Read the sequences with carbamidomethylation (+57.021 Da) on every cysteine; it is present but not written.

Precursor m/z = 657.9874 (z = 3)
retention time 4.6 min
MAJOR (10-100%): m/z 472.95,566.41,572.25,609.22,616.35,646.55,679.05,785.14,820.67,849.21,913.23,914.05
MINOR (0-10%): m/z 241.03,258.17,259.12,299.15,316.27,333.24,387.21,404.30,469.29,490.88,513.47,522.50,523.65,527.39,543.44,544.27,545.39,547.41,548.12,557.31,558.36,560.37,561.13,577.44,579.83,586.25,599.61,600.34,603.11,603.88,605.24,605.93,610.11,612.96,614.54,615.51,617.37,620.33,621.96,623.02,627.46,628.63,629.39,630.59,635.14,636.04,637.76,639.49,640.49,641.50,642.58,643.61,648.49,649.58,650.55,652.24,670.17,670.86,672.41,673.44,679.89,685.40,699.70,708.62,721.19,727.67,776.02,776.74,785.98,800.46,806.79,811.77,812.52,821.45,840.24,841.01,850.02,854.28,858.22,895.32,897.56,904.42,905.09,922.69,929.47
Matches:
  KKKGDDQSRQGGAPDAGQE: 99%
Modifications: none | Calculated monoisotopic mass: 1970.9406 Da | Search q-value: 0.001 | Source protein: T-complex protein 1 subunit gamma (CCT3, P49368) | Species: Homo sapiens | Neutral mass: 1970.940 Da
Annotation: {"404.30": "y4", "557.31": "b5", "566.41": "b17+++", "603.11": "b18-H2O+++", "609.22": "b18+++", "616.35": "y6", "617.37": "y6 iso1", "672.41": "b6", "673.44": "b6 iso1", "679.05": "b13++", "785.14": "b15++", "820.67": "b16++", "849.21": "b17++", "913.23": "b18++", "929.47": "y10"}

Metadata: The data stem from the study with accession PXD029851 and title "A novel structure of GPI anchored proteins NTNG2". The sample under study is from Homo sapiens. Recorded for this sample: strain: Expi293F; material: purified protein from PI-PLC-released cell supernatant; genotype: transient expression of HA-NTNG2; extract: HA affinity purification, in-gel chymotrypsin digest. The protease used was chymotrypsin. These spectra were measured on LTQ Orbitrap Velos. Fragment masses are of low resolution, good to about 0.5 m/z.